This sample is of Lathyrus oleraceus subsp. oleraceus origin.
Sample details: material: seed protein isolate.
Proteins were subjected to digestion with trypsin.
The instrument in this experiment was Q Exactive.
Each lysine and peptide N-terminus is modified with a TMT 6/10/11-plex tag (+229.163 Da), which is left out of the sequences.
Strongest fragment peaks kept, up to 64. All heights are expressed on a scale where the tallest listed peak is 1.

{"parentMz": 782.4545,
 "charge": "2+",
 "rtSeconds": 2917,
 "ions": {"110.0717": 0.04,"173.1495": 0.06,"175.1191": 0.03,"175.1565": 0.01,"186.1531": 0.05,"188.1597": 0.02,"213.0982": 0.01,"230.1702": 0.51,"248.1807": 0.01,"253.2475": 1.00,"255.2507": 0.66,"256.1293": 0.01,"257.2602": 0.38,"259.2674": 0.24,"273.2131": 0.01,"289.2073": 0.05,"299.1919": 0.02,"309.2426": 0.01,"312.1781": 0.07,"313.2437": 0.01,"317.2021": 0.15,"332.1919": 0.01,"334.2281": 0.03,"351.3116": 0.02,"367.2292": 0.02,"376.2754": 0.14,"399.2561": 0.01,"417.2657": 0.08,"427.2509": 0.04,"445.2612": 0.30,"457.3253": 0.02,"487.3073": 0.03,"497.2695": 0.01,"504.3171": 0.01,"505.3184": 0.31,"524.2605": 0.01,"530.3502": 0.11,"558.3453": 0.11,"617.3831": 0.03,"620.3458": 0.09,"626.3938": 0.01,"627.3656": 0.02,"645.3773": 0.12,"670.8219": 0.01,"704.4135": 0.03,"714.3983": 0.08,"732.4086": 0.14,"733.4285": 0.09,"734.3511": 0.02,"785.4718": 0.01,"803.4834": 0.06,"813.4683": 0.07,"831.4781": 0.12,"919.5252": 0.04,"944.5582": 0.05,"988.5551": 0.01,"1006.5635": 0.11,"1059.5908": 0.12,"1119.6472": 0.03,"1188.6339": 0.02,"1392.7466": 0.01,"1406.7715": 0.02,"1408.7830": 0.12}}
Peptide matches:
1) SQISSVIDEK	99%
Chemical formula: C62[13C]8H120N14[15N]2O23 | Calculated monoisotopic mass: 1562.8921 Da | Intensity explained: 50% | Bonds covered: 9 of 9 | Source protein: Uncharacterized protein (KIW84_074098, A0A9D4VSV0) | Location: 1093-1102 | Organism: Pisum sativum | Observed mass: 1562.894 Da | Residues the ladder does not order: none
Annotation: cleaved tag at 230.1702 | y2 at 505.3184 | b2 at 445.2612 | b1 at 317.2021 | y1 at 376.2754 | b5 at 732.4086 | b4 at 645.3773 | b8 at 1059.5908 | b6 at 831.4781 | b3 at 558.3453 | y7 at 1006.5635 | a3 at 530.3502 | y3 at 620.3458 | y4 at 733.4285 | b5-H2O at 714.3983 | a2 at 417.2657 | b6-H2O at 813.4683 | a6 at 803.4834 | a1 at 289.2073 | b7 at 944.5582 | y6 at 919.5252 | b2-H2O at 427.2509 | a5 at 704.4135 | y8 at 1119.6472 | y2-H2O at 487.3073 | a4 at 617.3831 | b4-H2O at 627.3656 | b9 at 1188.6339 | y7-H2O at 988.5551